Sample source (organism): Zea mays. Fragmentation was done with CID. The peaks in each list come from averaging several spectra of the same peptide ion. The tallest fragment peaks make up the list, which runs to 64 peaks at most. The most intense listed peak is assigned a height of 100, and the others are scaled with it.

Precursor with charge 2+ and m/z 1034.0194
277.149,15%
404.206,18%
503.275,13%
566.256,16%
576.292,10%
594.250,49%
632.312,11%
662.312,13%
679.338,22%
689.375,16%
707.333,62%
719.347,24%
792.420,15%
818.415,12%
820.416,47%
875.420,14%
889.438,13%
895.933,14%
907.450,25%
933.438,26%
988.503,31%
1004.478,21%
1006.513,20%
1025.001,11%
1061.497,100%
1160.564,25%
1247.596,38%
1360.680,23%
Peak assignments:
mz,ion
1061.50,y11
707.33,b6
594.25,b5
820.42,b7
1247.60,y13
988.50,b9-H2O
933.44,y9
1160.56,y12
907.45,b8
719.35,y7
1360.68,y14
679.34,a6
1004.48,y10
1006.51,b9
404.21,y4
566.26,a5
792.42,a7
277.15,b2
895.93,y18++
503.28,y5
889.44,b8-H2O
818.42,y8
1025.00,prec-H2O++
632.31,y6
Putative peptide: YLMGEILSVGADVSEVEAGK
Probability correct: 0.99
PTMs: none; Formula: C90H147N21O32S; Calculated monoisotopic mass: 2066.0242 Da; Cleavages seen: 13 of 19